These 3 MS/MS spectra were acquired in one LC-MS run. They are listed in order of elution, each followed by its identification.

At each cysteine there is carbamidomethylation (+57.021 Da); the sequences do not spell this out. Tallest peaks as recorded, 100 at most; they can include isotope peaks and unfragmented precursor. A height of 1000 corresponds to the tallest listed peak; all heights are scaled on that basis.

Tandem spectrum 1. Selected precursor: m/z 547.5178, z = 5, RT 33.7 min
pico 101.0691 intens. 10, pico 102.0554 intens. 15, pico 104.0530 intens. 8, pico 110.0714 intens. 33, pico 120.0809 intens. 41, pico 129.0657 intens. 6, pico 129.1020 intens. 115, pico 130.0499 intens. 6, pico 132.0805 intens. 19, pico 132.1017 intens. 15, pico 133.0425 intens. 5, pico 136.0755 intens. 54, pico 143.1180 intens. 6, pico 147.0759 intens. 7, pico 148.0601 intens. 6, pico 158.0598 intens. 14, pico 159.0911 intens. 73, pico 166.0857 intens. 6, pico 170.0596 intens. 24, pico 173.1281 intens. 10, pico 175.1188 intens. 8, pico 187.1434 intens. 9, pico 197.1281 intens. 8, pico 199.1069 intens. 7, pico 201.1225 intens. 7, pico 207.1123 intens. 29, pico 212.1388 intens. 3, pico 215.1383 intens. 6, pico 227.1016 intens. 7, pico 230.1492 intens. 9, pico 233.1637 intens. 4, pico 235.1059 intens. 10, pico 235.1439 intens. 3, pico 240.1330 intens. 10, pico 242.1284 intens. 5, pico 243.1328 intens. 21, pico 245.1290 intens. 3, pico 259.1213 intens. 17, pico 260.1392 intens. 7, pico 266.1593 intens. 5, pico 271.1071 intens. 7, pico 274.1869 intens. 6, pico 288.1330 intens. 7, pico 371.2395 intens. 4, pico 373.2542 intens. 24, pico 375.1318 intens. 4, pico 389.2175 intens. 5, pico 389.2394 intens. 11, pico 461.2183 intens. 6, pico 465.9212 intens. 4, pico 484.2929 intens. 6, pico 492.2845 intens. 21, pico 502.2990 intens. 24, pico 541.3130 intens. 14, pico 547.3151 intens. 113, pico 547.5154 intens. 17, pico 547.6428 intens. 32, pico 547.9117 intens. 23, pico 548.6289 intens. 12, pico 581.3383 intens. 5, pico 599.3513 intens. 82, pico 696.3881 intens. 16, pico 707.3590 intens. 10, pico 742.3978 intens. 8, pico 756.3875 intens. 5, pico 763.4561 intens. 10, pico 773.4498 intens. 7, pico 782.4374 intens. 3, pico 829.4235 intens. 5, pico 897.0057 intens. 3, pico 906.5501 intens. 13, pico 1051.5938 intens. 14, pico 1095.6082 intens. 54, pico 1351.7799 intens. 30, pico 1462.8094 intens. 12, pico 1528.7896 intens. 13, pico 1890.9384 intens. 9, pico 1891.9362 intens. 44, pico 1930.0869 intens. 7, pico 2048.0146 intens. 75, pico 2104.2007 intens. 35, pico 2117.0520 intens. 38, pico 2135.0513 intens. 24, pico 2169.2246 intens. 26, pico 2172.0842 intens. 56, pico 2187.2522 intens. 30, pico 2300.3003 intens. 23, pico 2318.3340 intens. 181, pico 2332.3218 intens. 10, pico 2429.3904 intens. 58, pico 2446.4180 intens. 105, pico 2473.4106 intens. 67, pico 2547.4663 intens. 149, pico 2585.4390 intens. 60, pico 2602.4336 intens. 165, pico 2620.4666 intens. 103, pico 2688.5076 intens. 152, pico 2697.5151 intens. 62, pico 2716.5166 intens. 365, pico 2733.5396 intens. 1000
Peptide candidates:
- WTKTLPRKIEELKRSQNVHKEL [0.90]
Matched peaks: immonium Q at 101.07; immonium E at 102.06; immonium H at 110.07; y1 at 132.10; immonium W at 159.09; y2-18 at 243.13; a2 at 260.14; b2 at 288.13; y3 at 389.24; p(5+) at 547.52; y19(3+) at 773.45; b19(3+) at 782.44; y11 at 1351.78; y12-18 at 1462.81; y17 at 2104.20; y19-18 at 2300.30; y19 at 2318.33; y20-17 at 2429.39; y20 at 2446.42; b20 at 2473.41; y21 at 2547.47; b21-17 at 2585.44; b21 at 2602.43; p at 2733.54

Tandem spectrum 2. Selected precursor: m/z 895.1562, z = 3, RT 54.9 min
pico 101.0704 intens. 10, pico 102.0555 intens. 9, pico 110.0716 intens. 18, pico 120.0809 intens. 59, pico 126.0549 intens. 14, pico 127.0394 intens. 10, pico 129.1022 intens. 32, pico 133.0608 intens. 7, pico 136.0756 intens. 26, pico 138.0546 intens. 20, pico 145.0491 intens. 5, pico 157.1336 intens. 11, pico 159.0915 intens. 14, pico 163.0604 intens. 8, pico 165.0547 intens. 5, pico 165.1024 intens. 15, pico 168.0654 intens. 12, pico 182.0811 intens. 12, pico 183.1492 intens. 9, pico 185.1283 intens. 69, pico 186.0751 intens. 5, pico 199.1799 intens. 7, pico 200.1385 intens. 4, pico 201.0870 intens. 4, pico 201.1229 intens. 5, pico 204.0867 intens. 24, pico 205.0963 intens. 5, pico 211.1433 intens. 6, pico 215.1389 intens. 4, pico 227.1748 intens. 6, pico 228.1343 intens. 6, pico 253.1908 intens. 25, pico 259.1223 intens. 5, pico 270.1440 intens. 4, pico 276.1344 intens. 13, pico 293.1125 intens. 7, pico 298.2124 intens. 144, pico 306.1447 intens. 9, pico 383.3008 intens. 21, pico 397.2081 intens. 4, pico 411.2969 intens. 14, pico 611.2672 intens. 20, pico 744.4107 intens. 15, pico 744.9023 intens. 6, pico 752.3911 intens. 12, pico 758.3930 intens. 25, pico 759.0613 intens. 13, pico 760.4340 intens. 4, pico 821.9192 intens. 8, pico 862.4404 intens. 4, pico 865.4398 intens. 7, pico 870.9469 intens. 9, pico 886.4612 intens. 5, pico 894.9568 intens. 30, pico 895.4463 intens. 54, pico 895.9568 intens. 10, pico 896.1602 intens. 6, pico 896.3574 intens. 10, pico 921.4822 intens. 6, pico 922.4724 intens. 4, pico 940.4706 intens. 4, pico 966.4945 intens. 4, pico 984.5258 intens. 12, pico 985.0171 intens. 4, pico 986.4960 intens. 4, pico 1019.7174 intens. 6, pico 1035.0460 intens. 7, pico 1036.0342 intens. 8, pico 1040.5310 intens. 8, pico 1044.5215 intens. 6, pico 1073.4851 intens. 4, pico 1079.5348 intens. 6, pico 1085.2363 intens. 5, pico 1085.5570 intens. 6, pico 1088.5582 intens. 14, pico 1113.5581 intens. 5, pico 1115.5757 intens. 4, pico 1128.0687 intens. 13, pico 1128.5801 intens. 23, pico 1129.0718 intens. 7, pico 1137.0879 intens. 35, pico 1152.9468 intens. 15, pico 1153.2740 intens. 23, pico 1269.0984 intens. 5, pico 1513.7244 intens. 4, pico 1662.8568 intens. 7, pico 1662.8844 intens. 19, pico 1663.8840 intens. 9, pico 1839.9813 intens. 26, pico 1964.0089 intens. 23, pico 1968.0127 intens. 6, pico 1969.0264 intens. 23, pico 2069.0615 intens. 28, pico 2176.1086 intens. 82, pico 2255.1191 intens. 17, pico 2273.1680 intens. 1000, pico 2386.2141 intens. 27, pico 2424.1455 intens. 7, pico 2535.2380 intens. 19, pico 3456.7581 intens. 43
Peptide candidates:
- LALLPPDATEPHGQLVRDKVVQTW [0.90]
Matched peaks: immonium Q at 101.07; immonium E at 102.06; immonium H at 110.07; a2 at 157.13; immonium W at 159.09; int. LP-28 at 183.15; b2 at 185.13; int. LL-28 at 199.18; int. VQ-28 at 200.14; y1 at 205.10; int. LP at 211.14; int. LL at 227.17; int. VQ at 228.13; b3 at 298.21; y2 at 306.14; a4 at 383.30; b4 at 411.30; int. PPDATE at 611.27; y6 at 760.43; y19(2+) at 1088.56; y20-18(2+) at 1128.07; y20-17(2+) at 1128.58; y20-17(2+) isotope at 1129.07; y20(2+) at 1137.09; y14 at 1662.88; y14 isotope at 1663.88; y17 at 1964.01; y19 at 2176.11; y20 at 2273.17

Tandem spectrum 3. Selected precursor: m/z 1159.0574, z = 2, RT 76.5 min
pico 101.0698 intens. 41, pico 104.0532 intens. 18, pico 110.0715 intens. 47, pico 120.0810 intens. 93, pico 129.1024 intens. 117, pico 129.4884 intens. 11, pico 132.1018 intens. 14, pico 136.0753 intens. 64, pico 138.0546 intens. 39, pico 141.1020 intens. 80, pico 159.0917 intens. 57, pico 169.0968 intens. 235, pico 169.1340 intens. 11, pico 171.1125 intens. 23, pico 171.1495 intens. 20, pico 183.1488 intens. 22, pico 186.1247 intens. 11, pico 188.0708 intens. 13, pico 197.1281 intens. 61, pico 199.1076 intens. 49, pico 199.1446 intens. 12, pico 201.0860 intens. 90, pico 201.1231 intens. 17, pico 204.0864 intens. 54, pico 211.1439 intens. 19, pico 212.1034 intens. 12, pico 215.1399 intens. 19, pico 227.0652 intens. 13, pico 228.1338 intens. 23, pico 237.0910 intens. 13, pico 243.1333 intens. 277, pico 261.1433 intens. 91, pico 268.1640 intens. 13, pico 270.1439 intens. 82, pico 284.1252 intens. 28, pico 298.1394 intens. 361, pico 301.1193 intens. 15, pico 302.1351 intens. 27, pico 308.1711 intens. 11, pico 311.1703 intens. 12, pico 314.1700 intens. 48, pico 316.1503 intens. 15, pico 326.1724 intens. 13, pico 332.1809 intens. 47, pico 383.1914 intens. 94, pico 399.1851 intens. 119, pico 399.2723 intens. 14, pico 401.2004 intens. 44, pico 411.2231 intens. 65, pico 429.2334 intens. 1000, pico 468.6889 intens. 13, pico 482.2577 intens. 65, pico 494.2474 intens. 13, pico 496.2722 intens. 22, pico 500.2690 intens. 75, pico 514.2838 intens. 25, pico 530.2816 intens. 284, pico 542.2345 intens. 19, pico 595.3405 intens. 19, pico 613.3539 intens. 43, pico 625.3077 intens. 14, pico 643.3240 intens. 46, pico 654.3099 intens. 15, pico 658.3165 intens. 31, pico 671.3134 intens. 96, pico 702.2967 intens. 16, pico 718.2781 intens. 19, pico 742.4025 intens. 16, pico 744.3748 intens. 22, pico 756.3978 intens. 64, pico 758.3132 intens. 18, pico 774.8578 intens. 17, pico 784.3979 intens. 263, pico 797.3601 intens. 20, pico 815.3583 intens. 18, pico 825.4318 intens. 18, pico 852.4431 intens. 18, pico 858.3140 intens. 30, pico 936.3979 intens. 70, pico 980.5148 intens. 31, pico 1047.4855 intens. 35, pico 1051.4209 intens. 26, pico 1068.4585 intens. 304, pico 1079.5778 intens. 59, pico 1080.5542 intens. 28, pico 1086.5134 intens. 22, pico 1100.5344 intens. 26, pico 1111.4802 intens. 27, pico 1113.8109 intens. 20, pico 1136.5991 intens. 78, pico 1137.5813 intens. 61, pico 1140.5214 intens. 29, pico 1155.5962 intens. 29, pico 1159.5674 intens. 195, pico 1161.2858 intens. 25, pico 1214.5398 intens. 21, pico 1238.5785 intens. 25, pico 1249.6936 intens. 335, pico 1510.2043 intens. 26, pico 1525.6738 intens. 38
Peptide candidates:
- VVDSVLETQDLDGDGLMTPAEL [0.99]
Matched peaks: immonium Q at 101.07; immonium M at 104.05; y1 at 132.10; a2 at 171.15; b2 at 199.14; y2-18 at 243.13; y2 at 261.14; int. TPA at 270.14; int. VDS-18 at 284.13; int. PAE at 298.14; int. VDS at 302.14; b3 at 314.17; y3 at 332.18; b4-18 at 383.19; int. TPAE at 399.19; b4 at 401.20; y4-18 at 411.22; y4 at 429.23; b5-18 at 482.26; b5 at 500.27; y5 at 530.28; b6-18 at 595.34; b6 at 613.35; b7 at 742.40; y7-18 at 756.40; b8-18 at 825.43

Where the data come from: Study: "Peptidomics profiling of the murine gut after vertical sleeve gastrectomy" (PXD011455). The sample under study is from Mus musculus. The study asks whether raised plasma GLP-1 and PYY after bariatric surgery come from changes in gut hormone production. Peptides were profiled in stomach, intestinal regions and pancreas of mice after vertical sleeve gastrectomy or sham surgery. Sample details: extract: 80% acetonitrile supernatant, HLB solid phase extraction, reduced and alkylated peptides. Protease: none. The spectra were recorded on Q Exactive.